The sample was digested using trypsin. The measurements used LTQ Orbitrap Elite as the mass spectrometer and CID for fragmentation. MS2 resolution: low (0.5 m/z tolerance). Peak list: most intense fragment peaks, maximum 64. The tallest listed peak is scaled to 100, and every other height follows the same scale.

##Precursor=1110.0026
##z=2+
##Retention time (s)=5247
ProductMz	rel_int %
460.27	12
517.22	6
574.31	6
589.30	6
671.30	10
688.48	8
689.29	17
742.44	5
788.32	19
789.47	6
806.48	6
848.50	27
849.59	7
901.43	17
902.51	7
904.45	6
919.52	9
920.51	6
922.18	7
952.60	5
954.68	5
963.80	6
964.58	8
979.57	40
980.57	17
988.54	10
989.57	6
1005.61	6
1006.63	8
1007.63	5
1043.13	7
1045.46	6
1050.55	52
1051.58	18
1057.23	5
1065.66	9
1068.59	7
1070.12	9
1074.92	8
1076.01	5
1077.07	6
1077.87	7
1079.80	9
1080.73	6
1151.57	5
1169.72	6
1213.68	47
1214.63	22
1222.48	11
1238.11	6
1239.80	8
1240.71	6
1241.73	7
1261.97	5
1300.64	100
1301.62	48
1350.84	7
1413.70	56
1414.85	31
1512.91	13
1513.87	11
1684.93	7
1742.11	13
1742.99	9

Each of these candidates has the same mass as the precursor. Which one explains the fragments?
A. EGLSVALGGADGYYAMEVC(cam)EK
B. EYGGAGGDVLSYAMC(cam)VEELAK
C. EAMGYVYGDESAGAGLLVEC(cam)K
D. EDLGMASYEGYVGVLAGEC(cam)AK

Best fit: B
How many b and y ions match? 2 for A, 19 for B, 2 for C and 3 for D.

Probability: 0.99
Identified fragments:
- b5-18 or y4, 460.27
- b6-18, 517.22
- b7-18, 574.31
- y5, 589.30
- y6, 688.48
- b8-18, 689.29
- b9-18, 788.32
- b9-18 iso1, 789.47
- b9, 806.48
- y7, 848.50
- y7 iso1, 849.59
- b10-18, 901.43
- b10, 919.52
- b10 iso1, 920.51
- y8, 979.57
- y8 iso1, 980.57
- b11-18, 988.54
- b11-18 iso1, 989.57
- b11, 1006.63
- b11 iso1, 1007.63
- y9, 1050.55
- y9 iso1, 1051.58
- b12-18, 1151.57
- b12, 1169.72
- y10, 1213.68
- y10 iso1, 1214.63
- b13-18, 1222.48
- y11, 1300.64
- y11 iso1, 1301.62
- y12, 1413.70
- y12 iso1, 1414.85
- y13, 1512.91
- y13 iso1, 1513.87
- y15, 1684.93